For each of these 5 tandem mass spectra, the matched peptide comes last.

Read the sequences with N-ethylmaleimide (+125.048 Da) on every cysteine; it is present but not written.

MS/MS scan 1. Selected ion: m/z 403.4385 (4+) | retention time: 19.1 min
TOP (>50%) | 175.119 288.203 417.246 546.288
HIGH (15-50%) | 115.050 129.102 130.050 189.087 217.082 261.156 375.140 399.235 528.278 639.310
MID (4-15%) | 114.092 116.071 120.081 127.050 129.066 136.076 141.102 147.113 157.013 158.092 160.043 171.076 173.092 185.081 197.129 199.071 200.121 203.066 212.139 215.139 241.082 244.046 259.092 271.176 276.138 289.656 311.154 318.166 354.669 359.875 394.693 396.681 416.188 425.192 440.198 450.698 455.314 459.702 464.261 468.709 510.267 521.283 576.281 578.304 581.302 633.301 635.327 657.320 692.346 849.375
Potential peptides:
1) KM[Oxidation]K[GG]DTDSEEEIR - 0.95
Ions assigned: y2 at 288.203 | y4 at 546.288 | y1 at 175.119 | y3 at 417.246 | y4-H2O at 528.278 | y3-H2O at 399.235 | int(DT) at 217.082 | int(DT-CO) at 189.087 | int(EE-H2O) at 241.082 | int(DT-H2O) at 199.071 | y1-NH3 at 158.092 | b2-CH4SO at 212.139 | b6(2+) at 425.192 | b7-H2O(2+) at 459.702 | y5-H2O at 657.320 | y2-NH3 at 271.176 | b6-H2O(2+) at 416.188 | b2 at 276.138 | int(EE) at 259.092 | b6 at 849.375 | int(DS) at 203.066 | y3-H2O(2+) at 200.121 | b4 at 633.301 | b7(2+) at 468.709

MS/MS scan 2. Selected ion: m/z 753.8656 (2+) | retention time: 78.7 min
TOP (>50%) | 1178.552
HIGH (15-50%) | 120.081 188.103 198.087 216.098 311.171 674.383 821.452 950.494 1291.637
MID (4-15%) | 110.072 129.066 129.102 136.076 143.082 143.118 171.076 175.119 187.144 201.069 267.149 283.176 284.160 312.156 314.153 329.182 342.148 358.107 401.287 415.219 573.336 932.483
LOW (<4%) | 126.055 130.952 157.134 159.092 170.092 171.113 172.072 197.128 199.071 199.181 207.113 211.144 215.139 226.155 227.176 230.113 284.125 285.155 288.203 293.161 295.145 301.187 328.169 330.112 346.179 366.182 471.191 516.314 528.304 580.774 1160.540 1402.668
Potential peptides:
1) NTICEFTGDILR - 0.99
Ions assigned: y9 at 1178.552 | b2 at 216.098 | y8 at 950.494 | y7 at 821.452 | y10 at 1291.637 | b2-H2O at 198.087 | y6 at 674.383 | immonium F at 120.081 | a2 at 188.103 | b3-H2O at 311.171 | y5 at 573.336 | y3 at 401.287 | b3 at 329.182 | y1 at 175.119 | int(TI-CO) at 187.144 | int(CE) at 358.107 | int(IC-CO) at 314.153 | y8-H2O at 932.483 | b3-NH3 at 312.156 | int(IC) at 342.148 | y2 at 288.203 | int(TI-H2O) at 197.128 | int(TI) at 215.139 | int(IL) at 227.176 | int(CE-CO) at 330.112 | a3 at 301.187 | int(IL-CO) at 199.181 | y9-H2O at 1160.540 | int(ICE) at 471.191 | y4 at 516.314 | b2-NH3 at 199.071 | y9-H2O(2+) at 580.774

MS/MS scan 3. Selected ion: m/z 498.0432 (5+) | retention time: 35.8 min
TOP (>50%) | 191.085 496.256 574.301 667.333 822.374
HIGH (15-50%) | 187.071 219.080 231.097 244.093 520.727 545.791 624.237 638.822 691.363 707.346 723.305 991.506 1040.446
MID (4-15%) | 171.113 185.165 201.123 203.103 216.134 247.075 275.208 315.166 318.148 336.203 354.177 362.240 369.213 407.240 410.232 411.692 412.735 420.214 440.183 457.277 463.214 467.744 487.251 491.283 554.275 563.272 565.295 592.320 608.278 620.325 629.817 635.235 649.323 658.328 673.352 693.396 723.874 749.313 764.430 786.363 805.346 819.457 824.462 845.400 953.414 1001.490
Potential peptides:
1) SMVVHAGQDDLGEGVGDKAEESKK - 0.99
Ions assigned: y11(2+) at 574.301 | y9(2+) at 496.256 | a2 at 191.085 | y13(2+) at 667.333 | b2 at 219.080 | b10 at 1040.446 | int(GE) at 187.071 | y6 at 691.363 | y9 at 991.506 | b10(2+) at 520.727 | y12(2+) at 638.822 | y10(2+) at 545.791 | int(QD) at 244.093 | y13-H2O(2+) at 658.328 | y3 at 362.240 | y12-H2O(2+) at 629.817 | y5 at 620.325 | b3 at 318.148 | y9-H2O(2+) at 487.251 | y7(2+) at 410.232 | y7 at 819.457 | y4 at 491.283 | int(VVH) at 336.203 | int(SK) at 216.134 | y14(2+) at 723.874 | y11-H2O(2+) at 565.295 | int(LG) at 171.113 | int(DKA) at 315.166 | b5 at 554.275 | int(VVHA) at 407.240 | y2 at 275.208 | y8(2+) at 467.744 | y6-H2O at 673.352 | b9(2+) at 463.214

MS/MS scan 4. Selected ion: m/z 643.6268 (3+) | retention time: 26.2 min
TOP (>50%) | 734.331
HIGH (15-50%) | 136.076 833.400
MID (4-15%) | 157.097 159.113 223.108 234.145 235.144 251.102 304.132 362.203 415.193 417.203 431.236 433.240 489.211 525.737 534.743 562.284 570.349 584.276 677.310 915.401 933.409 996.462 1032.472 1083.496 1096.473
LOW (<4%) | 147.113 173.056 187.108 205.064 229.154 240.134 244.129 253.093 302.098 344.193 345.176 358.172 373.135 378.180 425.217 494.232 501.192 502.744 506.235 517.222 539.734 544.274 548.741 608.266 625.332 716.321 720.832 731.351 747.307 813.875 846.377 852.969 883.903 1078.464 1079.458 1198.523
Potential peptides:
1) VGM[Oxidation]GQK[GG]DSYVGDEAQSK - 0.99
Ions assigned: y7 at 734.331 | y8 at 833.400 | immonium Y at 136.076 | y5 at 562.284 | y6 at 677.310 | b9 at 1096.473 | y4 at 433.240 | y2 at 234.145 | y9 at 996.462 | b8 at 933.409 | y16(2+) at 915.401 | y3 at 362.203 | b2 at 157.097 | b5 at 489.211 | y10 at 1083.496 | b3 at 304.132 | y8(2+) at 417.203 | int(SY-CO) at 223.108 | b9-CH4SO at 1032.472 | int(SY) at 251.102 | int(GDEA) at 373.135 | int(K[GG]D) at 358.172 | y11 at 1198.523 | b7 at 846.377 | y7-H2O at 716.321 | b9(2+) at 548.741 | int(K[GG]DSY) at 608.266 | b6 at 731.351 | y3-NH3 at 345.176 | b9-H2O(2+) at 539.734 | int(GD) at 173.056 | b5-CH4SO at 425.217 | y5-H2O at 544.274 | int(GDE) at 302.098 | y12(2+) at 720.832 | b9-H2O M+1 at 1079.458 | b3-CH4SO at 240.134 | y3-H2O at 344.193 | int(GM[Oxidation]) at 205.064 | y1 at 147.113 | b9-H2O at 1078.464

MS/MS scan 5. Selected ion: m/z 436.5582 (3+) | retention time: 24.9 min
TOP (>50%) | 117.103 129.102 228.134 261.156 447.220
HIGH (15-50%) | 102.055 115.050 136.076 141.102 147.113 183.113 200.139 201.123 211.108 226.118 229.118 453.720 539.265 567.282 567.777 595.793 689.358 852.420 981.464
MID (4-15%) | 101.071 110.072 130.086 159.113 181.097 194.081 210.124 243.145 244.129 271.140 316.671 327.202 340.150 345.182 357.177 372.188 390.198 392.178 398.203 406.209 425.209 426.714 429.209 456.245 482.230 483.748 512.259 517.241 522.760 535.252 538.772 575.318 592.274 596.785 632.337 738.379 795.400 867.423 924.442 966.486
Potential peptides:
1) VQVEYK[GG]GENK - 0.99
Ions assigned: b2 at 228.134 | y4 at 447.220 | y1-H2O at 129.102 | y2 at 261.156 | immonium Y at 136.076 | b2-NH3 at 211.108 | int(VE-CO) at 201.123 | y6 at 852.420 | int(VE) at 229.118 | a2 at 200.139 | y5 at 689.358 | y9-H2O(2+) at 595.793 | y7 at 981.464 | y1 at 147.113 | immonium E at 102.055 | y6(2+) at 426.714 | y1-NH3 at 130.086 | y2-NH3 at 244.129 | b4 at 456.245 | y7-H2O(2+) at 482.230 | b3 at 327.202 | y4-H2O at 429.209 | int(EYK[GG]) at 535.252 | y3-H2O at 372.188 | y3 at 390.198 | int(QVE) at 357.177 | int(YK[GG]) at 406.209 | b2-H2O at 210.124 | immonium Q at 101.071 | y5(2+) at 345.182 | y2-H2O at 243.145 | int(EYK[GG]G) at 592.274 | int(VEY) at 392.178 | int(EYK[GG]-H2O) at 517.241

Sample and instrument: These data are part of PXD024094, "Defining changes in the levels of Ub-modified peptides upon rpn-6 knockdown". Source species: Caenorhabditis elegans. Study of how proteasome loss changes ubiquitinated peptides in young adult Caenorhabditis elegans. Day-5 adult worms were fed control vector RNAi or rpn-6 RNAi, and diGly-modified peptides were enriched and quantified label-free. The digesting enzyme was trypsin. Peptides were fragmented with HCD and the spectra were recorded on Q Exactive HF.